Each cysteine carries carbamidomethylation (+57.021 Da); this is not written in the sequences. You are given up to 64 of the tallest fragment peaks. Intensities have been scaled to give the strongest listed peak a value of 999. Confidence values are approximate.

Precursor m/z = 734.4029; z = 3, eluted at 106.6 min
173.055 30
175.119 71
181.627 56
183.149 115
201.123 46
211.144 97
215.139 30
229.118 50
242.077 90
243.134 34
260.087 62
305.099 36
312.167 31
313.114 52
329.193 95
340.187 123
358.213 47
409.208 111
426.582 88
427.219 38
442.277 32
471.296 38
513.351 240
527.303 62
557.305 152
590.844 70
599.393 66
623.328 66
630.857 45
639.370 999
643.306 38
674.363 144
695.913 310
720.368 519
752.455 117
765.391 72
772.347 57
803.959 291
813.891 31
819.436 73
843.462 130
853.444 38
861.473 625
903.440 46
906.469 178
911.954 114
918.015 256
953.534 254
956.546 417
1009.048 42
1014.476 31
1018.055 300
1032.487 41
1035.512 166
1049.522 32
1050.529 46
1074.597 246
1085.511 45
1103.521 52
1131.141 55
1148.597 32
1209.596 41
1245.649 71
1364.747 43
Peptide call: DLEKPFLLPIESVYS(fo)IPGR (probable)
Mods: formylation on S15
Calculated mass: 2200.1780 Da
Mass error: +4.0 ppm
Share of listed intensity explained: 34%
Neutral mass: 2200.187 Da
Peak annotations:
175.12  y1
183.15  internal LP-CO
201.12  a2
211.14  internal LP
215.14  internal LE-CO
229.12  b2
243.13  internal LE
312.17  y3-NH3
329.19  y3
340.19  internal PIE
358.21  internal PFL
427.22  internal PIES
442.28  y4
471.30  internal PFLL
527.30  b9++
557.31  y5
623.33  y11++
720.37  y6
819.44  y7
843.46  b7
906.47  y8
956.55  b8
1035.51  y9
1148.60  y10
1245.65  y11
1364.75  b12-H2O

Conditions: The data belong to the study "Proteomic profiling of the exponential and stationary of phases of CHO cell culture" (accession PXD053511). Species: Cricetulus griseus. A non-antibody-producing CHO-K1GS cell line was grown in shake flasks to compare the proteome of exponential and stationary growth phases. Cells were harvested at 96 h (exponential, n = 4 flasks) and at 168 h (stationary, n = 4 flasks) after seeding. Sample conditions: strain: CHO-K1GS (non-antibody producing); material: cell pellet; medium: CD FortiCHO with 4 mM L-glutamine; treatment: cycloheximide before harvest; dose: 100 µg/ml for 5 min; time: 96 h (exponential phase). The protease used was trypsin. Peptides were fragmented with HCD and the spectra were recorded on Orbitrap Eclipse.